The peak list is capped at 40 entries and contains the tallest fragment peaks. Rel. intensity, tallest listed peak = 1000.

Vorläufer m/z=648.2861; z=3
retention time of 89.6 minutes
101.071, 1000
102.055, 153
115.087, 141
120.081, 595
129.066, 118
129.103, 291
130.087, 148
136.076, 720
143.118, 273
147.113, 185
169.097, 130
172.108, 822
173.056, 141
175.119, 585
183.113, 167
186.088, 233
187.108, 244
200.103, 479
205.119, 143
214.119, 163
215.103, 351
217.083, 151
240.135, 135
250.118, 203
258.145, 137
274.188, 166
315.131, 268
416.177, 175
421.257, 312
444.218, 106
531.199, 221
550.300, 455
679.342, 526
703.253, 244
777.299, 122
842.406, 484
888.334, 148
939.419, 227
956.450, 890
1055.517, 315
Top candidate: [Carbamidomethyl]-AADTDGDGQVNYEEFVR 85% or another sequence or form 15%
Modifications: carbamidomethylation on the N-terminus | Molecular formula: C81H119N23O33 | Monoisotopic mass: 1941.8341 Da | Precursor mass error: +1.2 ppm | Backbone bonds with an ion: 13 of 16 | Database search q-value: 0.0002 | Protein match: Calmodulin-like protein 3 (CALML3, P27482) | Protein positions: 128-144 | Neutral mass: 1941.836 Da | Order taken from the database: D5-D7, G8-Q9
Labelled peaks: 101.071 is a1, 102.055 is immonium E, 120.081 is immonium F, 129.066 is b1, 136.076 is immonium Y, 172.108 is a2, 173.056 is internal-DG, 175.119 is y1, 186.088 is internal-GQ, 200.103 is b2, 214.119 is internal-VN, 217.083 is internal-DT, 274.188 is y2, 315.131 is b3, 416.177 is b4, 421.257 is y3, 550.300 is y4, 679.342 is y5, 703.253 is b7, 842.406 is y6, 888.334 is b9, 939.419 is y7-NH3, 956.450 is y7, 1055.517 is y8

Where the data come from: Origin (species): Homo sapiens. Conditions of this sample: material: skin stratum corneum (tape strip); clinical group: actinic keratosis lesion. Enzymatic digestion was performed using trypsin. The mass spectrometer used was Q Exactive, with HCD as the fragmentation method.